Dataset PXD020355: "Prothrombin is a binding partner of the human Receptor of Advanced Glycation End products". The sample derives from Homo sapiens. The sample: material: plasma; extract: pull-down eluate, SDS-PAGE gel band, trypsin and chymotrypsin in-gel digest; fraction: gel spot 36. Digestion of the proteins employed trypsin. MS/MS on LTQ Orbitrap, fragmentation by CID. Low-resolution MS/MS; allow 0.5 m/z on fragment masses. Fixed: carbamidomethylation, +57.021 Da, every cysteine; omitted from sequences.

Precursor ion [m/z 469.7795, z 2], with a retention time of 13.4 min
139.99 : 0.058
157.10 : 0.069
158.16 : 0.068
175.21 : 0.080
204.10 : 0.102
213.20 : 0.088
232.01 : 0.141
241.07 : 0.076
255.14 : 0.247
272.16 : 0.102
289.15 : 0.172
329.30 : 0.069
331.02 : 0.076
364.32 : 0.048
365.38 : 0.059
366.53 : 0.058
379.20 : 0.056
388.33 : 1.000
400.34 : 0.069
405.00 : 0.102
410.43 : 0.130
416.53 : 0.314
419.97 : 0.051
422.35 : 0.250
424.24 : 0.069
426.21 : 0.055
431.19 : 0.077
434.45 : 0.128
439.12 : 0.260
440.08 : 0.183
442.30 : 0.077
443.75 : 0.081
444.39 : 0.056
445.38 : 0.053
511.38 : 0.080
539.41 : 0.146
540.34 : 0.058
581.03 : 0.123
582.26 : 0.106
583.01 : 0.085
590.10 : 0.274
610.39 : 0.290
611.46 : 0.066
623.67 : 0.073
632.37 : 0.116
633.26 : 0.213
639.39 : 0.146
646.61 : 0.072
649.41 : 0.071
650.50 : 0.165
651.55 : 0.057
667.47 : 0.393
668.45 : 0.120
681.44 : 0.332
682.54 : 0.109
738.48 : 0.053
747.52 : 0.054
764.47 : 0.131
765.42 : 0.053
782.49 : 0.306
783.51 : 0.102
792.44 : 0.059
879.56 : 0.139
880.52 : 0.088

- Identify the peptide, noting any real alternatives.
  RTAPIQPR, confident, 99%

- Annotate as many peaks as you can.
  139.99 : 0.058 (unassigned)
157.10 : 0.069 (y1-18)
158.16 : 0.068 (unassigned)
175.21 : 0.080 (y1)
204.10 : 0.102 (unassigned)
213.20 : 0.088 (unassigned)
232.01 : 0.141 (unassigned)
241.07 : 0.076 (b2-17)
255.14 : 0.247 (y2-17)
272.16 : 0.102 (y2)
289.15 : 0.172 (unassigned)
329.30 : 0.069 (b3)
331.02 : 0.076 (unassigned)
364.32 : 0.048 (unassigned)
365.38 : 0.059 (unassigned)
366.53 : 0.058 (unassigned)
379.20 : 0.056 (unassigned)
388.33 : 1.000 (unassigned)
400.34 : 0.069 (y3)
405.00 : 0.102 (unassigned)
410.43 : 0.130 (unassigned)
416.53 : 0.314 (unassigned)
419.97 : 0.051 (unassigned)
422.35 : 0.250 (unassigned)
424.24 : 0.069 (unassigned)
426.21 : 0.055 (b4)
431.19 : 0.077 (unassigned)
434.45 : 0.128 (unassigned)
439.12 : 0.260 (unassigned)
440.08 : 0.183 (unassigned)
442.30 : 0.077 (unassigned)
443.75 : 0.081 (unassigned)
444.39 : 0.056 (unassigned)
445.38 : 0.053 (unassigned)
511.38 : 0.080 (a5)
539.41 : 0.146 (b5)
540.34 : 0.058 (b5 iso1)
581.03 : 0.123 (unassigned)
582.26 : 0.106 (unassigned)
583.01 : 0.085 (unassigned)
590.10 : 0.274 (unassigned)
610.39 : 0.290 (y5)
611.46 : 0.066 (y5 iso1)
623.67 : 0.073 (unassigned)
632.37 : 0.116 (unassigned)
633.26 : 0.213 (unassigned)
639.39 : 0.146 (a6)
646.61 : 0.072 (unassigned)
649.41 : 0.071 (b6-18)
650.50 : 0.165 (unassigned)
651.55 : 0.057 (unassigned)
667.47 : 0.393 (b6)
668.45 : 0.120 (b6 iso1)
681.44 : 0.332 (y6)
682.54 : 0.109 (y6 iso1)
738.48 : 0.053 (unassigned)
747.52 : 0.054 (b7-17)
764.47 : 0.131 (b7)
765.42 : 0.053 (unassigned)
782.49 : 0.306 (y7)
783.51 : 0.102 (y7 iso1)
792.44 : 0.059 (unassigned)
879.56 : 0.139 (unassigned)
880.52 : 0.088 (unassigned)

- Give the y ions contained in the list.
  y1, y2, y3, y5, y6 and y7.

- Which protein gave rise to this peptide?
  Advanced glycosylation end product-specific receptor (AGER, Q15109), residues 221 to 228.

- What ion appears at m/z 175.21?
  Peak m/z 175.21 -> y1: the last residue (R), charge 1+.